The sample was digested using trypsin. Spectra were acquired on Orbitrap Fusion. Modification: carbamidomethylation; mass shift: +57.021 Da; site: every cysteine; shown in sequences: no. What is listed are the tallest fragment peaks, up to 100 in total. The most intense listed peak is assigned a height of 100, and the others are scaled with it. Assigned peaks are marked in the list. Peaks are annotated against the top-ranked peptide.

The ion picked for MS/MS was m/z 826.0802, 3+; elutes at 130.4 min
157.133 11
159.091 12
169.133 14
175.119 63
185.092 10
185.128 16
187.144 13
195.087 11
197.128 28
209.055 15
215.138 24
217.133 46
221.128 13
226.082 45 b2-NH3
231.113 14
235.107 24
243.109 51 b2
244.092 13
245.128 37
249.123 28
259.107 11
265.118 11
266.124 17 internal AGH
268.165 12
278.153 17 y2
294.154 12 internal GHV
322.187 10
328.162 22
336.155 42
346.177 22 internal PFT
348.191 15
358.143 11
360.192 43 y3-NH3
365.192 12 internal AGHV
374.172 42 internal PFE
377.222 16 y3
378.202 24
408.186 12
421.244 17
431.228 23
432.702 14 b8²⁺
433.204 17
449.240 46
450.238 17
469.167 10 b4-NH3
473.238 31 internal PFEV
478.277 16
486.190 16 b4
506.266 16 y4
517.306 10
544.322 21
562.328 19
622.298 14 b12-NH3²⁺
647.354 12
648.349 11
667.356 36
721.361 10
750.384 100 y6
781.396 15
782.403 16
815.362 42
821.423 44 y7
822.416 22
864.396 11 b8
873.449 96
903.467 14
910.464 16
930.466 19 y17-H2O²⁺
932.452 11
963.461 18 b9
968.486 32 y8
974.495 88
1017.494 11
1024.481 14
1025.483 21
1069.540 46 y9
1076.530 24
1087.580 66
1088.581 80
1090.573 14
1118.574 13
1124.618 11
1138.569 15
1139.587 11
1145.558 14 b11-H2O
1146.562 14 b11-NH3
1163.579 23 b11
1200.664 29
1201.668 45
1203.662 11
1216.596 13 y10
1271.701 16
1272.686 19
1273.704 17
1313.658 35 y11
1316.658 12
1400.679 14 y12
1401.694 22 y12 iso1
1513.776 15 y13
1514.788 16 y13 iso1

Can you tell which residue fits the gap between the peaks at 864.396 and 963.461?
Between the peaks lies a gap of 99.065, matching valine (V), for which the residue mass is 99.068.

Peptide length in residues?
22 residues.

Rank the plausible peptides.
NQNEIAGHVLSPFTFAPFEVMK (99%)

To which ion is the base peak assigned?
The peak at m/z 750.384 belongs to y6, i.e. the last 6 residues (PFEVMK), charge 1+.